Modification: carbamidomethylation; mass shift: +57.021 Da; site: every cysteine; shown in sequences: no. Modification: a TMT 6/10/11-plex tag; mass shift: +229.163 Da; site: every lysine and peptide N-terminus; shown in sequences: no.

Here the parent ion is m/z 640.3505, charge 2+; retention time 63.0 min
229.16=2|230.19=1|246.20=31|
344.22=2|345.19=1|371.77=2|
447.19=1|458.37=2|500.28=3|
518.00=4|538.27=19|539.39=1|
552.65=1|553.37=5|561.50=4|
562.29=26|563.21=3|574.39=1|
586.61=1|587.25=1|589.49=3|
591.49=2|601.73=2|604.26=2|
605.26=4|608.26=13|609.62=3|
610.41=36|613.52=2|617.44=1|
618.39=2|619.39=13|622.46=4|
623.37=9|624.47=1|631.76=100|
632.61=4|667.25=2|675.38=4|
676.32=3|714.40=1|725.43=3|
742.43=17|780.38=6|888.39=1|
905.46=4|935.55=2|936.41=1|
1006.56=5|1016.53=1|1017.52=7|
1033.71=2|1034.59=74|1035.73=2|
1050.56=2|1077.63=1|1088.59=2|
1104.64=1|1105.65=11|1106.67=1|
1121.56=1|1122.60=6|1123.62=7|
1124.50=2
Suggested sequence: NRLEYEAR [0.99]
Formula: C52[13C]4H91N16[15N]O17; Monoisotopic mass: 1278.6883 Da; Precursor mass error: -1.5 ppm; Share of listed intensity explained: 60%; Backbone bonds with an ion: 7 of 7; Protein match: Ethanolamine-phosphate cytidylyltransferase (Pcyt2, O88637); Protein positions: 370-377; Measured neutral mass: 1278.686 Da; Residues whose order the peaks leave open: none
Annotated peaks: 246.20 y(2)+ | 538.27 y(4)+ | 780.38 y(6)+ | 344.22 b(1)+ | 500.28 b(2)+ | 613.52 b(3)+ | 742.43 b(4)+ | 905.46 b(5)+ | 1034.59 b(6)+ | 1105.65 b(7)+ | 229.16 y(2)-NH3+ | 725.43 b(4)-NH3+ | 1017.52 b(6)-NH3+ | 1006.56 a(6)+ | 631.76 precursor-H2O++ | 539.39 y(4)+ M+1 | 1035.73 b(6)+ M+1 | 1106.67 b(7)+ M+1

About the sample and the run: Organism: Rattus norvegicus. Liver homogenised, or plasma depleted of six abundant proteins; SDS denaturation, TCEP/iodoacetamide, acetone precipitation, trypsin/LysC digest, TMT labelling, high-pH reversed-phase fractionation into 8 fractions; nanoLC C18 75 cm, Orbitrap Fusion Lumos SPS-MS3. The sample: strain: Han Wistar (RjHan:WI); time: 12 weeks on diet; diet: CDAA and CSAA animals mixed in one TMT plex. Protein cleavage by trypsin. Spectra were acquired by CID fragmentation; the instrument was Orbitrap Fusion Lumos. The fragment scans are low resolution (about ±0.5 m/z).